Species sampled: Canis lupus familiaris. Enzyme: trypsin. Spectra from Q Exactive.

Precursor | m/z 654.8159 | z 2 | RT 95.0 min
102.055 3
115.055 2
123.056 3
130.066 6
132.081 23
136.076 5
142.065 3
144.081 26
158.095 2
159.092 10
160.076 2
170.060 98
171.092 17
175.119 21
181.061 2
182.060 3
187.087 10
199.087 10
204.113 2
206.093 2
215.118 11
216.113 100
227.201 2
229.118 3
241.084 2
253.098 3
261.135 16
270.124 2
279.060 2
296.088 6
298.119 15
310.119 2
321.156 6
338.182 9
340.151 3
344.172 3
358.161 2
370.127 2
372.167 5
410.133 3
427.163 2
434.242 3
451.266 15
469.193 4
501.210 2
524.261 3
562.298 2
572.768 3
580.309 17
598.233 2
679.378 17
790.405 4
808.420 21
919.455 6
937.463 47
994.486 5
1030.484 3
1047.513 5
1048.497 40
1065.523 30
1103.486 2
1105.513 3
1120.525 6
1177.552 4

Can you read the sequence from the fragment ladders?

For the precursor at m/z 654.8159 in charge state 2+, the neutral mass is 1307.617 Da.

y ions, from the C-terminus, starting at water plus a proton (19.018):
y1 175.119: +156.101 = R
y2 338.182: +163.063 = Y
y3 451.266: +113.084 = L/I
y4 580.309: +129.043 = E
y5 679.378: +99.069 = V
y6 808.420: +129.042 = E
y7 937.463: +129.043 = E
y8 1065.523: +128.060 = Q
The gap from the last y ion to the whole peptide (MH+) is 243.10, which corresponds to W with the terminal +57.02

b series, N-terminal end first, starting from the mass of a proton (1.007):
b ion 372.167: +371.160 = a gap, left open
b ion 501.210: +129.043 = E

With a calculated mass of 1307.615 Da, [Carbamidomethyl]-WQEEVELYR is the matched peptide. The steps do not tell L from I, so the letters chosen there are not shown by the ladders.

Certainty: 90%
Interpreted peaks: {"y1": 175.119, "y2": 338.182, "y3": 451.266, "y4": 580.309, "y5": 679.378, "y6": 808.420, "y7": 937.463, "y8": 1065.523, "b2": 372.167, "b3": 501.210, "y1-17": 158.095, "y2-17": 321.156, "y3-17": 434.242, "y4-18": 562.298, "y6-18": 790.405, "y7-18": 919.455, "y8-18": 1047.513, "y8-17": 1048.497, "y8-18^2+": 524.261, "a1": 216.113, "a2": 344.172, "internal-EV": 229.118, "internal-EEV-18": 340.151, "internal-EEV": 358.161, "imm(E)": 102.055, "imm(Y)": 136.076, "imm(W)": 159.092}